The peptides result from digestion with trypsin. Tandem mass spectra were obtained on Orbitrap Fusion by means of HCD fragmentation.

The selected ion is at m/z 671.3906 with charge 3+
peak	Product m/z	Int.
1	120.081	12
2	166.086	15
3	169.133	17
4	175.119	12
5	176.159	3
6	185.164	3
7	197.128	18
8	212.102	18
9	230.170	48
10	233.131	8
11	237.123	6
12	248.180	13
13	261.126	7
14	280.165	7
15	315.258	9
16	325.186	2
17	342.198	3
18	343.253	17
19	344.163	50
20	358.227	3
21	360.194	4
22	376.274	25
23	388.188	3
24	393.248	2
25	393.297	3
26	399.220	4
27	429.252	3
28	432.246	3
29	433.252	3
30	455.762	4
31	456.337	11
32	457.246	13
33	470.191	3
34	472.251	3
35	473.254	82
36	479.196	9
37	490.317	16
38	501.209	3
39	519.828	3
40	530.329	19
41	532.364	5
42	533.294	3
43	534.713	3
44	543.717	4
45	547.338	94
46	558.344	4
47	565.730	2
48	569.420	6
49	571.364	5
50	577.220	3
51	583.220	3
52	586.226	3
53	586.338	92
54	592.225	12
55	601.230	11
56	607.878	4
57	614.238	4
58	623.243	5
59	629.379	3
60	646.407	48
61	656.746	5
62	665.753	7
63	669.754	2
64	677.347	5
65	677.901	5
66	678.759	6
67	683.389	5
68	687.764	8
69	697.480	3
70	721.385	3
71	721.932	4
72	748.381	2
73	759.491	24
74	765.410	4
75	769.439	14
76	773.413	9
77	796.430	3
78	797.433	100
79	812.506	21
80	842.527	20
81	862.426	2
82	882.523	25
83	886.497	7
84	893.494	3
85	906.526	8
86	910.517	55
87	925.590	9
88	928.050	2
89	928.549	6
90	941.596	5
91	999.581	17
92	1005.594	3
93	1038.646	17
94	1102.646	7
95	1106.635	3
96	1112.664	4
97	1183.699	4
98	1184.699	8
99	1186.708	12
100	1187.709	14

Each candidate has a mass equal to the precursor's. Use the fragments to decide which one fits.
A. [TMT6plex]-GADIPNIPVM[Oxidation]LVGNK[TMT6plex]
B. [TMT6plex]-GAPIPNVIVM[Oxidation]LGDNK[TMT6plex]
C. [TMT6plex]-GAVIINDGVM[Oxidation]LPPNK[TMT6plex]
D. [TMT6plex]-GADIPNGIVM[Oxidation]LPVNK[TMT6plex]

Answer: A ([TMT6plex]-GADIPNIPVM[Oxidation]LVGNK[TMT6plex]).

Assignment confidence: 99%
Fragment assignments: 169.133 [internal-PV-CO] | 197.128 [internal-PV] | 212.102 [internal-PN] | 230.170 [cleaved tag] | 233.131 [internal-M[Oxidation]L-CO] | 261.126 [internal-M[Oxidation]L] | 325.186 [internal-IPN] | 344.163 [internal-PVM[Oxidation]] | 358.227 [b2] | 360.194 [internal-VM[Oxidation]L] | 376.274 [y1] | 457.246 [internal-IPVM[Oxidation]] | 473.254 [b3] | 490.317 [y2] | 547.338 [y3] | 558.344 [a4] | 586.338 [b4] | 629.379 [y4-NH3] | 646.407 [y4] | 683.389 [b5] | 759.491 [y5] | 769.439 [a6] | 797.433 [b6] | 842.527 [y6-CH4SO] | 882.523 [a7] | 893.494 [b7-NH3] | 906.526 [y6] | 910.517 [b7] | 941.596 [y7-CH4SO] | 1005.594 [y7] | 1038.646 [y8-CH4SO] | 1102.646 [y8] | 1106.635 [b9]